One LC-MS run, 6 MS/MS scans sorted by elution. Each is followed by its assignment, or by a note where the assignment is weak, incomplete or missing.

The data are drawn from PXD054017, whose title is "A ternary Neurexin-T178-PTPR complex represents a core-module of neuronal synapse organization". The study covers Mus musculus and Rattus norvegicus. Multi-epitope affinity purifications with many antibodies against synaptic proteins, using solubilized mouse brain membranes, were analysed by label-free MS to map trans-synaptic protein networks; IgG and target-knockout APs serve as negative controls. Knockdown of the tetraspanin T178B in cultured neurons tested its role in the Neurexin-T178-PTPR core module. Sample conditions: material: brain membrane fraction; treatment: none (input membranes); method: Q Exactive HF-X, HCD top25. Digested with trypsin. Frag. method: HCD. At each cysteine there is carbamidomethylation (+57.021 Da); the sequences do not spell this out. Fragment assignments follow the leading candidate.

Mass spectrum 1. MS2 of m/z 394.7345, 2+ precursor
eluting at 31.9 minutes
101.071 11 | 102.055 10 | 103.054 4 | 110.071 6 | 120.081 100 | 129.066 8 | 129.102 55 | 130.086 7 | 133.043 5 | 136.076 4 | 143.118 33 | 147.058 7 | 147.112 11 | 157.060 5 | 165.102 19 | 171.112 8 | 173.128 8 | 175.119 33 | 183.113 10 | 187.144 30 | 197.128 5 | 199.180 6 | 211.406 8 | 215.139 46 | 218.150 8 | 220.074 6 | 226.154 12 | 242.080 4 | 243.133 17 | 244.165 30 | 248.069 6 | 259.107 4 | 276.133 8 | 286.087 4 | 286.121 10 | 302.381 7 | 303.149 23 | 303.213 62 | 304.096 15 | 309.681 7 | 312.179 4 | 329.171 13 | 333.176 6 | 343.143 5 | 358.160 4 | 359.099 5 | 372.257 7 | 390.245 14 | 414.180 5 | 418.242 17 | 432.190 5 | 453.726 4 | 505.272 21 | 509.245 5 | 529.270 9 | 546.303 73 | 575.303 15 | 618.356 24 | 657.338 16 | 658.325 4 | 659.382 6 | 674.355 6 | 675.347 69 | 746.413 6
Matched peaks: nothing assigned
Best hit: unidentified

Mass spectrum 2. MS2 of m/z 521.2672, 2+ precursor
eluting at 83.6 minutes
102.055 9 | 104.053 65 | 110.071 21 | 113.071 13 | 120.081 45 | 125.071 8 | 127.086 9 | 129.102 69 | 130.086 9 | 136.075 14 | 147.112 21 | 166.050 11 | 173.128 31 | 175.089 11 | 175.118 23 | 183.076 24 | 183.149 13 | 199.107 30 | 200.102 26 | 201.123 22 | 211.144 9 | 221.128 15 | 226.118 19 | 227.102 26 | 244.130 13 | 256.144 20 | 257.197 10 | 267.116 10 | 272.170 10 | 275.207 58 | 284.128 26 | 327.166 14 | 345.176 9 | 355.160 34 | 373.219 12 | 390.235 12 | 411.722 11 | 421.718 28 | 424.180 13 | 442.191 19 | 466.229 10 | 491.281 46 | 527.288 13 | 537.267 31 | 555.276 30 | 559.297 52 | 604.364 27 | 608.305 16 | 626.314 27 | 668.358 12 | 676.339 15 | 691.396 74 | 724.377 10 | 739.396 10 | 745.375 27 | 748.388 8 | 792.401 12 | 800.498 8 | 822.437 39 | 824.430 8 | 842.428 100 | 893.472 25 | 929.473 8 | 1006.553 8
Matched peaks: y1 at 175.118 | y2 at 272.170 | y3 at 373.219 | y4 at 559.297 | y5 at 745.375 | y6 at 842.428 | y6++ at 421.718 | b2 at 200.102 | b2-NH3 at 183.076
Best hit: AQPWWTPR (confidence 0.95)

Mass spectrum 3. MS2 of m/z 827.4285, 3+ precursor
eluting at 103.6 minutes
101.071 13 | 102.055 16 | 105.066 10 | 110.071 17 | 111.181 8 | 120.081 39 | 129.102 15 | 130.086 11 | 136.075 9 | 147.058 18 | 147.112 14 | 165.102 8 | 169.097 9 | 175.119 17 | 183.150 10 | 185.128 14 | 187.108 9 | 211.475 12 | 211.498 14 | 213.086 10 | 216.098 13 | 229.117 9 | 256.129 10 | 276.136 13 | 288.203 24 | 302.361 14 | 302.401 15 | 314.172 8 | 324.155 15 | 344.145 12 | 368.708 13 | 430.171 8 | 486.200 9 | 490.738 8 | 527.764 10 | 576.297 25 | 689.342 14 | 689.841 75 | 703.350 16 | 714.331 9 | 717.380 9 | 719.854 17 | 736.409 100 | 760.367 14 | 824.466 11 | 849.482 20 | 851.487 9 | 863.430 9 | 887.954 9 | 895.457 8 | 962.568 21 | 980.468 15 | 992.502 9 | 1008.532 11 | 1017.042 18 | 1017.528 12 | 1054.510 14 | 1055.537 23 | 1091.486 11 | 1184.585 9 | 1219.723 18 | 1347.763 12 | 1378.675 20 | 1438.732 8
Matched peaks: nothing assigned
Best hit: unassigned

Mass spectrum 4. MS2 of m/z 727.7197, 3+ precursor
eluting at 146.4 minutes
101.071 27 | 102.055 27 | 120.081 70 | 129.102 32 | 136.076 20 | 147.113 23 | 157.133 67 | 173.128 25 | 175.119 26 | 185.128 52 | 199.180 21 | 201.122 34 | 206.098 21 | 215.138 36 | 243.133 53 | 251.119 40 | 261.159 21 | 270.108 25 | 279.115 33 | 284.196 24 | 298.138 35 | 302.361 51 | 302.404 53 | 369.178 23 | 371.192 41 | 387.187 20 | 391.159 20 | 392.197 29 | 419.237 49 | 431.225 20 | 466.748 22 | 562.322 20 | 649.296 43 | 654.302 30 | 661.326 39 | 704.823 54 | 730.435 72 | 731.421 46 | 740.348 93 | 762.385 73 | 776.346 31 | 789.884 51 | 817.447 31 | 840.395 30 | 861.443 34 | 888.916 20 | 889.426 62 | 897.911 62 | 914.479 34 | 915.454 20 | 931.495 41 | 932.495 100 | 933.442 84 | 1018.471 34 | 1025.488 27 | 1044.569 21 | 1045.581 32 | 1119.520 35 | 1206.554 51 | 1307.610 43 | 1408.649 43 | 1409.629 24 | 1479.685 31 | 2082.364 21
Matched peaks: nothing assigned
Best hit: no confident match
Part of the spectrum fits: LEQMFLVALADTVATTSTELDENRDK (4+), giving y1 at 147.113 | b2 at 243.133 | b3 at 371.192 | b5 at 649.296 | y5 at 661.326 | b6 at 762.385 | y6 at 776.346 | b7 at 861.443 | y7 at 889.426 | b8 at 932.495 | y8 at 1018.471 | b9 at 1045.581 | y9 at 1119.520 | y10 at 1206.554 | y11 at 1307.610 | y12 at 1408.649 | y13 at 1479.685

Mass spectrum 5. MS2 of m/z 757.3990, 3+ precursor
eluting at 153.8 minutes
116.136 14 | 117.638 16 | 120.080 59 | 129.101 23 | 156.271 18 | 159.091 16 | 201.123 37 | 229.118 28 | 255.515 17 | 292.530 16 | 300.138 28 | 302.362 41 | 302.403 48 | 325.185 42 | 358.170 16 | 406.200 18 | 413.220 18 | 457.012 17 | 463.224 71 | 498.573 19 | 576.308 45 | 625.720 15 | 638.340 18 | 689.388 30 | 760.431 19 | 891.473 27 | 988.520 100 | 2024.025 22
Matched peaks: y4 at 406.200 | y5 at 463.224 | y6 at 576.308 | y7 at 689.388 | y8 at 760.431 | y9 at 891.473 | y10 at 988.520 | b2 at 229.118 | y19-H2O at 2024.025 | a2 at 201.123 | int PMA at 300.138 | int LPMA at 413.220 | immonium F at 120.080
Best hit: DIIEYLSTSFLPMAILGSSGR (confidence 0.90)

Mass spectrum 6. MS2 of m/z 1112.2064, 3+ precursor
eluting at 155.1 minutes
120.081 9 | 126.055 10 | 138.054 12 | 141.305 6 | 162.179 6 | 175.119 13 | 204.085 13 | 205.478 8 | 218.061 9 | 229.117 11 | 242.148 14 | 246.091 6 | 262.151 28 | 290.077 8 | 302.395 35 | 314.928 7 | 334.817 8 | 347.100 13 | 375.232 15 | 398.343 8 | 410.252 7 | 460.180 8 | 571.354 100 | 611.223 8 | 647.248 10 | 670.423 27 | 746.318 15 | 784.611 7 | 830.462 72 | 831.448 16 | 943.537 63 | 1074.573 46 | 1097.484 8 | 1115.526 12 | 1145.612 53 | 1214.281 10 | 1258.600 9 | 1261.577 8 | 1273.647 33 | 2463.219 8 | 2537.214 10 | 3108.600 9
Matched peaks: nothing assigned
Best hit: no peptide assigned